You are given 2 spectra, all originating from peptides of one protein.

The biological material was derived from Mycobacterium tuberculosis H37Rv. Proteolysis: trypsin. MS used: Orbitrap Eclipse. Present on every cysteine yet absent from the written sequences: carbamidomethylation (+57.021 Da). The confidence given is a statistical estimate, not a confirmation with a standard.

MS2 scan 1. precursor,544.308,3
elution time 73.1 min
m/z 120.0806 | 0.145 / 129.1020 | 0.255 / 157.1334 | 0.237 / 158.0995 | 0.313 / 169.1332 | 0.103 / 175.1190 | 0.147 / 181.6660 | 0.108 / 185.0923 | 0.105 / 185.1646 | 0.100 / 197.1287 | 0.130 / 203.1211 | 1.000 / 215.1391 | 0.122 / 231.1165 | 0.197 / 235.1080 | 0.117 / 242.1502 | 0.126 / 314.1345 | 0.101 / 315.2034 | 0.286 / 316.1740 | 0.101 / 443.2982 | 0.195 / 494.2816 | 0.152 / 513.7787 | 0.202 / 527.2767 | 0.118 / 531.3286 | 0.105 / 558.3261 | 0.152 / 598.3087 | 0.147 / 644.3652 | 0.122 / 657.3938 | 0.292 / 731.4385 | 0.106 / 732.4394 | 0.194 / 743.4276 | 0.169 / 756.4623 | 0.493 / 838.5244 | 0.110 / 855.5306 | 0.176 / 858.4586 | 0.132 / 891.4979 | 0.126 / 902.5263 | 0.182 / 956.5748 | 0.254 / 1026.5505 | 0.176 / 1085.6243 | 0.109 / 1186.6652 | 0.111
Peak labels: y3 +PAK at 315.20; y4 +K at 443.30; y5 +D at 558.33; y6 +V at 657.39; y7 +V at 756.46; y8 +V at 855.53; y9 +T at 956.57; y10 +E at 1085.62; y11 +T at 1186.67; y12²⁺ +T at 644.37; b2 +MV at 231.12; y1-H2O at 129.10; a2 at 203.12; internal-LT-H2O at 197.13; internal-LT at 215.14
Assignment: MVLTTETVVVDKPAK (99%)

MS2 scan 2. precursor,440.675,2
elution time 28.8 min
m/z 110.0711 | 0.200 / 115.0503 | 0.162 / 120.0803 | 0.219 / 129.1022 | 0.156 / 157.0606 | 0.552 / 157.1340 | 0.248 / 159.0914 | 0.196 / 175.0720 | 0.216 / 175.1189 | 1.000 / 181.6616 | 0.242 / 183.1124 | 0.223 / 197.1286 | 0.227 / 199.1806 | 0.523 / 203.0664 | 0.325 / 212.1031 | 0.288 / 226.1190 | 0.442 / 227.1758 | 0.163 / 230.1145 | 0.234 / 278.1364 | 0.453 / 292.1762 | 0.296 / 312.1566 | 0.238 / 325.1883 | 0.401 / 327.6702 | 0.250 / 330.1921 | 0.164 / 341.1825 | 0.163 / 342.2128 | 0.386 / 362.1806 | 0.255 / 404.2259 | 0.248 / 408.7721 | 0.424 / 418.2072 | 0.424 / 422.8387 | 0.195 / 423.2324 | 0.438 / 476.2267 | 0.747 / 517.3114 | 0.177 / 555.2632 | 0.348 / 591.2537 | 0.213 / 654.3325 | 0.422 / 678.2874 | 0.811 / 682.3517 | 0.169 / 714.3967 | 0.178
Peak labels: y1 +R at 175.12; y3 +WD at 476.23; y4 +D at 591.25; y5 +S at 678.29; b2 +SD at 203.07; a2 at 175.07; W immonium at 159.09
Assignment: SDSDWDR (99%)

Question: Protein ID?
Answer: Chaperonin GroEL 1 (groEL1, P9WPE9).

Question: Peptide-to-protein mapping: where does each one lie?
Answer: SDSDWDR (354-360), MVLTTETVVVDKPAK (513-527).

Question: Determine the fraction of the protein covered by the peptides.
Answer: They cover 22 of 539 residues (4%).